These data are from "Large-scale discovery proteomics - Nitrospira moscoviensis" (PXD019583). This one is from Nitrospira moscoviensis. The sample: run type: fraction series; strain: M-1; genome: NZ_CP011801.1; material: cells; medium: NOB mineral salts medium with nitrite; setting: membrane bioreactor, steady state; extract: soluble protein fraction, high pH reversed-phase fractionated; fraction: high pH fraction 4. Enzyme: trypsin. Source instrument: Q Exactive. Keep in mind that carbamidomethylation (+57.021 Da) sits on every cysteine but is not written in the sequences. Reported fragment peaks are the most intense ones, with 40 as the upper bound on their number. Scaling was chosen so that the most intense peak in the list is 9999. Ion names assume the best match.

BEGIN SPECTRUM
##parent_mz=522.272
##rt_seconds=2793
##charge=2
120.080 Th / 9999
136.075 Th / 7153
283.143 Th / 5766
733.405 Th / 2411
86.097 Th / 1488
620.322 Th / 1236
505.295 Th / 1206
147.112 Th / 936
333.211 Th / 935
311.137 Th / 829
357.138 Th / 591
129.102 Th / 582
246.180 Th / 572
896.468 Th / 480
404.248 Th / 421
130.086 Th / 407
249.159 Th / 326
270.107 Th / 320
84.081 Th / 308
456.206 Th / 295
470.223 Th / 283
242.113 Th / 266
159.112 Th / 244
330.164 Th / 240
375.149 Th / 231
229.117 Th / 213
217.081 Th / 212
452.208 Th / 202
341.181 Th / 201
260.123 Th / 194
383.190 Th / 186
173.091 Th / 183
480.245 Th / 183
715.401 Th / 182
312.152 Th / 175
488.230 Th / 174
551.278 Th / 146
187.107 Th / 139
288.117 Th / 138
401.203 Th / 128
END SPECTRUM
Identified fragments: Imm-K-NH3 (84.081); Imm-L/I (86.097); Imm-F (120.080); y1-H2O (129.102); y1-NH3 (130.086); Imm-Y (136.075); y1 (147.112); int(SV-CO) (159.112); int(TA) (173.091); int(SV) (187.107); int(DT) (217.081); int(LD) (229.117); int(TAS-H2O) (242.113); y2 (246.180); int(TAS) (260.123); int(DTA-H2O) (270.107); a2 (283.143); int(DTA) (288.117); b2 (311.137); int(LDT-H2O) (312.152); int(LDT) (330.164); y3 (333.211); int(DTAS) (375.149); int(LDTA) (401.203); y4 (404.248); y5 (505.295); y6 (620.322); y7-H2O (715.401); y7 (733.405); y8 (896.468)
Matches:
- FYLDTASVK (confidence 99%)
Elemental formula: C49H74N10O15; Order not fixed by the main ion series: none